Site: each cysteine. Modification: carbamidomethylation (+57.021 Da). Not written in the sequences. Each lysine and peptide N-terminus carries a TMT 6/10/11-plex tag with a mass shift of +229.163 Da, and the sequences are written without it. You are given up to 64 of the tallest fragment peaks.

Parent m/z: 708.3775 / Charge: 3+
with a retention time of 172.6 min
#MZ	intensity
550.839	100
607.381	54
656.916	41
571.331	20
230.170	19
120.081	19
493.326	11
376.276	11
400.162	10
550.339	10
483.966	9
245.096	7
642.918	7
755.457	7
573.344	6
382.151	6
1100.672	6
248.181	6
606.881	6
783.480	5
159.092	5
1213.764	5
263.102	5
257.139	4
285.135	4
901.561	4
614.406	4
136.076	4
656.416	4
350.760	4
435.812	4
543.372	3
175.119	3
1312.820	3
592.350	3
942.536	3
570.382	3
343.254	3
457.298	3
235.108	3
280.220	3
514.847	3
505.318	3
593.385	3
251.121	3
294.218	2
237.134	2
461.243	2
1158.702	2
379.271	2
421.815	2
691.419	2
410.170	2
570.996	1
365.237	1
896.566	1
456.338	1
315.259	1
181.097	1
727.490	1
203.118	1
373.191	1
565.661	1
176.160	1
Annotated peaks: 294.218 -> b1²⁺ +K; 350.760 -> b2²⁺ +L; 379.271 -> b3²⁺ +G; 435.812 -> b4²⁺ +I; 493.326 -> b5²⁺ +D; 1100.672 -> b6 +D; 550.839 -> b6²⁺; 1213.764 -> b7 +L; 607.381 -> b7²⁺; 1312.820 -> b8 +V; 656.916 -> b8²⁺; 235.108 -> internal-FD-CO; 237.134 -> internal-VH; 257.139 -> internal-HF-CO; 263.102 -> internal-FD; 285.135 -> internal-HF; 400.162 -> internal-HFD; 410.170 -> internal-FDF; 120.081 -> imm(F); 230.170 -> intact tag
Peptide call: KLGIDDLVHFDFMD (good, 95%)
Molecular formula: C92[13C]8H153N19[15N]2O27S; Theoretical neutral mass: 2122.1175 Da; Share of listed intensity explained: 63%; Bonds covered: 8 of 13; Source protein: ATP-dependent RNA helicase DHX15 (DHX15, O43143); Location: 516-529; Measured neutral mass: 2122.111 Da; Termini: one end was not made by the enzyme; Residues the ladder does not order: H9-D14

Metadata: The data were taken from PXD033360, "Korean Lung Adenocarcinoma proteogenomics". Derived from Homo sapiens. Recorded for this sample: material: lung tissue; clinical group: never-smoker lung adenocarcinoma without EGFR or ALK alteration; extract: tryptic peptides, high-pH reversed-phase fraction, global proteome; fraction: 4. Proteolysis was carried out with trypsin. Fragmentation was carried out by HCD, with Q Exactive as the instrument.